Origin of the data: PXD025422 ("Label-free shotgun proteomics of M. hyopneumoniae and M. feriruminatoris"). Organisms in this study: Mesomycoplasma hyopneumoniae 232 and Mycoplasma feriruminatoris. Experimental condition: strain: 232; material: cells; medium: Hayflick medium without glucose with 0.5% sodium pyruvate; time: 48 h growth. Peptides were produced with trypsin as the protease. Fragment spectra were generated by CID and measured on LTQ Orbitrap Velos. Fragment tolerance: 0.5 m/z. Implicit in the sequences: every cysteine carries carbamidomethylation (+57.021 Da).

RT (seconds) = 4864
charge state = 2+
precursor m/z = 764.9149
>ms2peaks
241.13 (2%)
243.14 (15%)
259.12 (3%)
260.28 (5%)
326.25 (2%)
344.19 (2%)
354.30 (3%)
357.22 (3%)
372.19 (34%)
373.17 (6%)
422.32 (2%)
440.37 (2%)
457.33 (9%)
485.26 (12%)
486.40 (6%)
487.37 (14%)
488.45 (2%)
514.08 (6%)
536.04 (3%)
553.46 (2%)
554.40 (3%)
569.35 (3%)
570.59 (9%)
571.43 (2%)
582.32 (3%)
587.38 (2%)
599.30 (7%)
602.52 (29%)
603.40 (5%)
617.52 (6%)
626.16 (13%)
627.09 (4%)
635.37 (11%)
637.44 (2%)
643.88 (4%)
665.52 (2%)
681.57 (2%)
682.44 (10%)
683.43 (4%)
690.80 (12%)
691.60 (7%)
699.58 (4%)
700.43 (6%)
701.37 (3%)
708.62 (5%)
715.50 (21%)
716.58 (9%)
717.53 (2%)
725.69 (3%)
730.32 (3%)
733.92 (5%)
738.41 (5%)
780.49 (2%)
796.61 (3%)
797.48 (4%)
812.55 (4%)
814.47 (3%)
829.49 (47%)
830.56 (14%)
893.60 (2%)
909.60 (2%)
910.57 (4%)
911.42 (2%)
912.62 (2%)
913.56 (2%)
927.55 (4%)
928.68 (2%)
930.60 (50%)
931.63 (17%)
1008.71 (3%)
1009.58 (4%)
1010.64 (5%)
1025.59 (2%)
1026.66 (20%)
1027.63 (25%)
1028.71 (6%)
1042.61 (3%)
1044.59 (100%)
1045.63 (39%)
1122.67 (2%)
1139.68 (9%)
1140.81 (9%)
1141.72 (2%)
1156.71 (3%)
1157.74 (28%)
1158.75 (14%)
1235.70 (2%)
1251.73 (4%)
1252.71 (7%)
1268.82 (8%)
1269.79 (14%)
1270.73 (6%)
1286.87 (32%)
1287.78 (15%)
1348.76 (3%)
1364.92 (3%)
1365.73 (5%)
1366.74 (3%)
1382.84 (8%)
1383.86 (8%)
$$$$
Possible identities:
1. IEEINTNLDNLIK	99%
Modifications: none
Matched intensity: 80%
Bond coverage: 11 of 12
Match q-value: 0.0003
Stretches of unproven order: I1-E2
Interpreted peaks: b2 = 243.14 | y2 = 260.28 | a3 = 344.19 | b3-H2O = 354.30 | b3 = 372.19 | b3 13C = 373.17 | a4 = 457.33 | b4 = 485.26 | y4 = 487.37 | y4 13C = 488.45 | y10-H2O++ = 570.59 | b5-NH3 = 582.32 | b5 = 599.30 | y5 = 602.52 | y5 13C = 603.40 | y11++ = 643.88 | b6-H2O = 682.44 | b6 = 700.43 | b6 13C = 701.37 | y6 = 715.50 | y6 13C = 716.58 | b7-NH3 = 797.48 | y7-NH3 = 812.55 | b7 = 814.47 | y7 = 829.49 | y7 13C = 830.56 | b8-H2O = 909.60 | b8-NH3 = 910.57 | b8-NH3 13C = 911.42 | b8 = 927.55 | b8 13C = 928.68 | y8 = 930.60 | y8 13C = 931.63 | b9-NH3 = 1025.59 | y9-H2O = 1026.66 | y9-NH3 = 1027.63 | y9-NH3 13C = 1028.71 | b9 = 1042.61 | y9 = 1044.59 | y9 13C = 1045.63 | y10-H2O = 1139.68 | b10 = 1156.71 | y10 = 1157.74 | y10 13C = 1158.75 | b11-H2O = 1251.73 | b11-NH3 = 1252.71 | y11-H2O = 1268.82 | b11 or y11-NH3 = 1269.79 | y11 = 1286.87 | y11 13C = 1287.78 | b12-NH3 = 1365.73 | b12-NH3 13C = 1366.74 | b12 = 1382.84 | b12 13C = 1383.86